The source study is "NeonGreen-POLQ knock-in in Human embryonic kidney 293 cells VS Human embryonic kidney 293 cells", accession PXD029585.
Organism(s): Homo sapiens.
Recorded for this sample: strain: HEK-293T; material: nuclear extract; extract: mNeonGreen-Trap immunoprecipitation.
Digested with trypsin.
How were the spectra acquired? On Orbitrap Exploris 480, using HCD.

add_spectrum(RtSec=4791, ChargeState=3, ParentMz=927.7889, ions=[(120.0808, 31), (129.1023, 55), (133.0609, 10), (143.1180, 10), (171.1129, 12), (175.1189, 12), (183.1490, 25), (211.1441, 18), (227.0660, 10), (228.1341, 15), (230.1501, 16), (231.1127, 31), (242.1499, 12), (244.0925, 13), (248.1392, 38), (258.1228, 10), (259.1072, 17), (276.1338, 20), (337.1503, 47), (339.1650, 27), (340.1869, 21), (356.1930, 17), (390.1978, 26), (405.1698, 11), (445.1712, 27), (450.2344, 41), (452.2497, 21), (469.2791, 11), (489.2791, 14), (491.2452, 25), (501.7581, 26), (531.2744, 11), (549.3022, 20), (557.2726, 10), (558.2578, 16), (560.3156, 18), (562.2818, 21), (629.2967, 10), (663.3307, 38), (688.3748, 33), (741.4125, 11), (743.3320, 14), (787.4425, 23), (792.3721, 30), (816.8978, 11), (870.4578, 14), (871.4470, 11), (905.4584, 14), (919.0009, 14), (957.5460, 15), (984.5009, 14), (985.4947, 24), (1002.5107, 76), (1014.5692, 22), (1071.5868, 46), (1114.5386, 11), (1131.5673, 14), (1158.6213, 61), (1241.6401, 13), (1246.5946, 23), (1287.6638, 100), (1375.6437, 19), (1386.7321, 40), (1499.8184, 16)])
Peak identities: 133.0609 y1 +N; 390.1978 y3 +KE; 491.2452 y4 +T; 562.2818 y5 +A; 663.3307 y6 +T; 792.3721 y7 +E; 905.4584 y8 +L; 1131.5673 y10 +EP; 1246.5946 y11 +D; 276.1338 b2 +QF; 405.1698 b3 +E; 1002.5107 b9; 501.7581 b9²⁺; 244.0925 y2-H2O; 1114.5386 y10-NH3; 258.1228 b2-H2O; 259.1072 b2-NH3; 445.1712 b4-NH3; 557.2726 b5-H2O; 558.2578 b5-NH3; 629.2967 b6-NH3; 743.3320 b7-H2O; 984.5009 b9-H2O; 985.4947 b9-NH3; 816.8978 b15-H2O²⁺; 248.1392 a2; 143.1180 internal-GL-CO; 171.1129 internal-GL; 183.1490 internal-PL-CO; 211.1441 internal-PL; 230.1501 internal-TK; 242.1499 internal-GLA; 340.1869 internal-EPL; 120.0808 immonium F
Top hit: QFEGLADKLSFGLEDEPLETATKEN - 0.99
Modifications: none
Elemental formula: C122H189N29O45
Calculated mass: 2780.3392 Da
Precursor error: +2.0 ppm
Backbone bonds with an ion: 12 of 24
Source protein: Erlin-2 (ERLIN2, O94905)
Residues: 315-339
Protein's organism: Homo sapiens
Precursor neutral mass: 2780.345 Da
Order not fixed by the main ion series: Q1-F2, G4-L9, S10-E14, E16-P17, K23-E24